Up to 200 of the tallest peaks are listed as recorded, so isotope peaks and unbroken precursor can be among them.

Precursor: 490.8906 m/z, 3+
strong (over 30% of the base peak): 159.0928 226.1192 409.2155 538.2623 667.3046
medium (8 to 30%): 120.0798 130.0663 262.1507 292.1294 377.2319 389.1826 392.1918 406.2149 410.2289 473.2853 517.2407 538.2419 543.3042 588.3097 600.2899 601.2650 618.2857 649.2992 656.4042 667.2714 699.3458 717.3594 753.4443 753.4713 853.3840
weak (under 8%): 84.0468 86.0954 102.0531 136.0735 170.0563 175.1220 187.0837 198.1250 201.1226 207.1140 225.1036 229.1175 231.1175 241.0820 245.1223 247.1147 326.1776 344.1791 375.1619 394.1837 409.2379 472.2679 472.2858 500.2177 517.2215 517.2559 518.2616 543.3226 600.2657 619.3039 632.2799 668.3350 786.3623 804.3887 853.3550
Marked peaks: 262.1507 (y2+), 409.2155 (y3+), 538.2623 (y4+), 667.3046 (y5+), 853.3840 (y6+), 226.1192 (b2+), 389.1826 (b3+), 517.2407 (b4+), 618.2857 (b5+), 245.1223 (y2-NH3+), 392.1918 (y3-NH3+), 649.2992 (y5-H2O+), 500.2177 (b4-NH3+), 601.2650 (b5-NH3+), 786.3623 (b6-H2O+), 198.1250 (a2+), 292.1294 (internal QY), 120.0798 (F immonium), 136.0735 (Y immonium), 159.0928 (W immonium)
Best candidate: PQYQTWEEFSR, probability 99%
Calculated mass: 1469.6575 Da
Precursor error: -5.1 ppm
Cleavages seen: 8 of 10
Residues the ladder does not order: P1-Q2, S10-R11

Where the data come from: The sample derives from Homo sapiens. Experimental condition: material: induced pluripotent stem cells; strain: 32R1-P32. The proteins had been digested by trypsin. The instrument used was TripleTOF 5600.